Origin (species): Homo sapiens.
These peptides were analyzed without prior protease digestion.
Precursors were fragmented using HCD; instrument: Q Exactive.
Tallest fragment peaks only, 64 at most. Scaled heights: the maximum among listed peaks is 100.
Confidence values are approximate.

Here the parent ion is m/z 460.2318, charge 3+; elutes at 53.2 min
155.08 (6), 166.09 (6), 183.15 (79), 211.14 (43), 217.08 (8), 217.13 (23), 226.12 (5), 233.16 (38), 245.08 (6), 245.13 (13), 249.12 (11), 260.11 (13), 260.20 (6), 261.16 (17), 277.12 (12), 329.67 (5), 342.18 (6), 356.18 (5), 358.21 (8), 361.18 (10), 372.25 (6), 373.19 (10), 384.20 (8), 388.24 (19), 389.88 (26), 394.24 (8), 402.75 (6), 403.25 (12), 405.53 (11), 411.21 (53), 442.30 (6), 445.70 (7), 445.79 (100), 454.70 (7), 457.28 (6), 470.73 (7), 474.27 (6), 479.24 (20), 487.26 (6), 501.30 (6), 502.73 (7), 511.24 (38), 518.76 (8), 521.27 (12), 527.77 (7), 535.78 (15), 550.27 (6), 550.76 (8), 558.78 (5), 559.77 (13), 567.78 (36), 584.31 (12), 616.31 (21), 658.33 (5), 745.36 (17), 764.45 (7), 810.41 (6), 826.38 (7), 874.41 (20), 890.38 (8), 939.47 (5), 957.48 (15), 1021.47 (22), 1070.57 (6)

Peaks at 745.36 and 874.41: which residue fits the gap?
They sit 129.05 apart, and that matches glutamate (E) (residue mass 129.04).

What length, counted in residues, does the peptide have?
11 residues.

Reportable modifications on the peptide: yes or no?
Yes. Modification(s): oxidation on M8.

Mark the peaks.
217.13 = a2+, 245.13 = b2+, 260.20 = y2+, 329.67 = y5++, 358.21 = b3+, 373.19 = y6++, 411.21 = y10+++, 457.28 = y4-CH4SO+, 479.24 = y8-CH4SO++, 487.26 = internal PLFE, 502.73 = y8-NH3++, 511.24 = y8++, 521.27 = y4+, 535.78 = y9-CH4SO++, 558.78 = y9-H2O++, 567.78 = y9++, 584.31 = y10-CH4SO++, 616.31 = y10++, 658.33 = y5+, 745.36 = y6+, 810.41 = y7-CH4SO+, 874.41 = y7+, 957.48 = y8-CH4SO+, 1021.47 = y8+, 1070.57 = y9-CH4SO+

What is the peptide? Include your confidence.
{"FPLFESHM[Oxidation]NKL": "99%"}